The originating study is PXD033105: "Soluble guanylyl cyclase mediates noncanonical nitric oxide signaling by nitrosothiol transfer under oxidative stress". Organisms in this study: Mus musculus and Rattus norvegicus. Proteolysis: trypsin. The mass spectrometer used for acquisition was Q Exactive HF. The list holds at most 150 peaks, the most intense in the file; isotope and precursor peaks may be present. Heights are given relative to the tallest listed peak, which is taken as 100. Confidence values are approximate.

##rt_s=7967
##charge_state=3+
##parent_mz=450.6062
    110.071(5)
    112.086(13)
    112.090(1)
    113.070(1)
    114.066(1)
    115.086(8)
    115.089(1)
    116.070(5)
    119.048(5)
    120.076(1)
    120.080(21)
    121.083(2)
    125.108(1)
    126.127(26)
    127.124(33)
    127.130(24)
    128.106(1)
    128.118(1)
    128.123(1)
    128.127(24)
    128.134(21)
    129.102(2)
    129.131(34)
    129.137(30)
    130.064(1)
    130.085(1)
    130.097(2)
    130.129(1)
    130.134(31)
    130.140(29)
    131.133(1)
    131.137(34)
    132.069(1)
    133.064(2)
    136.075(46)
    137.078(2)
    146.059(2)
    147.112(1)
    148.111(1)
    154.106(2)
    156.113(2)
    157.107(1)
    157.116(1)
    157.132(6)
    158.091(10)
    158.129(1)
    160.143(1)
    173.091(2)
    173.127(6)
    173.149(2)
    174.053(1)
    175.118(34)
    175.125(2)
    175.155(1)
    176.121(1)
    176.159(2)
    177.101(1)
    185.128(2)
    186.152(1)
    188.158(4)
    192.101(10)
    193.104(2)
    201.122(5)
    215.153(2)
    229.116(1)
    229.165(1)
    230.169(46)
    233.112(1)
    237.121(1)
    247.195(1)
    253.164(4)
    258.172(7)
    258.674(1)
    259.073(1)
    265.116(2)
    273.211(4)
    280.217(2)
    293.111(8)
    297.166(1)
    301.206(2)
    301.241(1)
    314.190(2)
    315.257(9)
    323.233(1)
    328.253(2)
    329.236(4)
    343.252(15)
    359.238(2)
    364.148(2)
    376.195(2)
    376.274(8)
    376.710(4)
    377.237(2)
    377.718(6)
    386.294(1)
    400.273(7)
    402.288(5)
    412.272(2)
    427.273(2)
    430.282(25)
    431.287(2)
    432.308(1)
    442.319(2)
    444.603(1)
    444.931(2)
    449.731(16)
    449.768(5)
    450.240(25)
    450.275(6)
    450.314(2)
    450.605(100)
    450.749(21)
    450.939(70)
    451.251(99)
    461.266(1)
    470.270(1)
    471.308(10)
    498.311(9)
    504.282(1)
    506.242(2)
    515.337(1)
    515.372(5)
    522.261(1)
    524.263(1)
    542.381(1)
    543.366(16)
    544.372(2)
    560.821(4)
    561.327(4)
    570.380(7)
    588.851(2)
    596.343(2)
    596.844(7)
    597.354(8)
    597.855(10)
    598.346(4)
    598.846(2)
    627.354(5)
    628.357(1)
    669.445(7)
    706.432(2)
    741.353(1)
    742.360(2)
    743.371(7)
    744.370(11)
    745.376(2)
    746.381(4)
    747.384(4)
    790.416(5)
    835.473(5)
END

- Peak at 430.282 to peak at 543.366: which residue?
  That is a gap of 113.084, so it matches leucine or isoleucine (L/I) (residue mass 113.084).

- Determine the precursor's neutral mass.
  Evaluating 3 × (m/z − 1.00728) gives 1348.797 Da.

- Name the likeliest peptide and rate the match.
  (+229.16)-LSIYEALRR
How sure: 98%

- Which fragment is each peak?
  112.086,imm. R-NH3
126.127,reporter
127.124,reporter
127.130,reporter
128.123,reporter
128.127,reporter
128.134,reporter
129.131,reporter
129.137,reporter
130.129,reporter
130.134,reporter
130.140,reporter
131.133,reporter
131.137,reporter
136.075,imm. Y
137.078,imm. Y 13C
157.107,y1-H2O+
158.091,y1-NH3+
175.118,y1+
176.121,y1+ 13C
230.169,whole tag
258.172,y4++
258.674,y4++ 13C
314.190,y2-NH3+
315.257,a1+
343.252,b1+
364.148,int(YEA)
402.288,a2+
412.272,b2-H2O+
427.273,y3-NH3+
430.282,b2+
431.287,b2+ 13C
444.603,prec-H2O+++
444.931,prec-NH3+++
450.605,prec+++
450.939,prec+++ 13C
470.270,int(EALR)
498.311,y4-NH3+
504.282,y8++
515.337,y4+
515.372,a3+
543.366,b3+
544.372,b3+ 13C
627.354,y5-NH3+
628.357,y5-NH3+ 13C
706.432,b4+
790.416,y6-NH3+
835.473,b5+

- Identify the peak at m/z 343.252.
  The m/z 343.252 peak is b1+, meaning the first residue (L), charge 1+.

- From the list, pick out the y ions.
  y1, y4 and y8.